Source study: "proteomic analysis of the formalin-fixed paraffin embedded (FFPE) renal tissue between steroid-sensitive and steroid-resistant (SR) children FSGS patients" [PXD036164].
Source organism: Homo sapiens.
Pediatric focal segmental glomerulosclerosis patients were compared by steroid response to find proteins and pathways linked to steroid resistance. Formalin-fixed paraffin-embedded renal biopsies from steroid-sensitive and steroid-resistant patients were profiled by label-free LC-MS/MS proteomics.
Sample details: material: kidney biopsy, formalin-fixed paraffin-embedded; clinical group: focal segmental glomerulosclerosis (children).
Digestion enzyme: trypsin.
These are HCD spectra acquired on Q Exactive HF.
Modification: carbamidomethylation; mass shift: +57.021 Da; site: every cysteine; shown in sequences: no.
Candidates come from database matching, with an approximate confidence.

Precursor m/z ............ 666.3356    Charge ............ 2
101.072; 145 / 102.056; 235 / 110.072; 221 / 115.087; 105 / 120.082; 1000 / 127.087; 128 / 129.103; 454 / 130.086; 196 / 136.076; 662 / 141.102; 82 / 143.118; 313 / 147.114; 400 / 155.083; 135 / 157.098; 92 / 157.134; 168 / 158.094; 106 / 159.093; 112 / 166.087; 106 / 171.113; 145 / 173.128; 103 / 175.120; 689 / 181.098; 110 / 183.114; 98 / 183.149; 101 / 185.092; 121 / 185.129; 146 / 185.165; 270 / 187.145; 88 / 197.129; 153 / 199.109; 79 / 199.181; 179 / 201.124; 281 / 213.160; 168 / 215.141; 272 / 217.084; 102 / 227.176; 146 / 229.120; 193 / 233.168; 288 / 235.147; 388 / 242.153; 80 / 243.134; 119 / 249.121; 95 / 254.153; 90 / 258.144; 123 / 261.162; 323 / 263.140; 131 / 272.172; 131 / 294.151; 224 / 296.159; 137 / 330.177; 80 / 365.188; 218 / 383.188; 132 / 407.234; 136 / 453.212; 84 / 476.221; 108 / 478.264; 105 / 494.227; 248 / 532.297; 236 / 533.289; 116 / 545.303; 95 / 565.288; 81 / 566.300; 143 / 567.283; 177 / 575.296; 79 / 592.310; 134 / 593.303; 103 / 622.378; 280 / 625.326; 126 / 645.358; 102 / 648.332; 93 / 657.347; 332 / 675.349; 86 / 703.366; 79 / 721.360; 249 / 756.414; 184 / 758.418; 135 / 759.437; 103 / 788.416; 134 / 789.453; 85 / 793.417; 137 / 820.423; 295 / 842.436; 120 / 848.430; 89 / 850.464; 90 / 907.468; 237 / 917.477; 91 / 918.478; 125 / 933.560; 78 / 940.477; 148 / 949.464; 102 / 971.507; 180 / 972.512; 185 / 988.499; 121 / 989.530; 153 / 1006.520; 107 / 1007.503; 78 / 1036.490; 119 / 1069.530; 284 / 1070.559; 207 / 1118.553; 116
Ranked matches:
1. (fo)-IGPSEVENALM(ox)K (probable, 85%)
Mods: formylation on the N-terminus and oxidation on M11
Theoretical neutral mass: 1330.6439 Da
Mass error: +9.6 ppm
Share of listed intensity explained: 23%
Bonds covered: 10 of 11
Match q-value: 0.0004
Species: Homo sapiens
Measured neutral mass: 1330.657 Da
Residues the ladder does not order: I1-G2
Fragment annotation: {"y1": 147.114, "y2": 294.151, "y3": 407.234, "y4": 478.264, "y5": 592.310, "y6": 721.360, "y7": 820.423, "y8": 949.464, "y9": 1036.490, "y10^2": 567.283, "b2": 199.109, "b3": 296.159, "b4": 383.188, "y1-18": 129.103, "y1-17": 130.086, "y5-17": 575.296, "b2-18": 181.098, "b4-18": 365.188, "b5-18": 494.227, "b6-18": 593.303, "a2": 171.113, "immonium E": 102.056}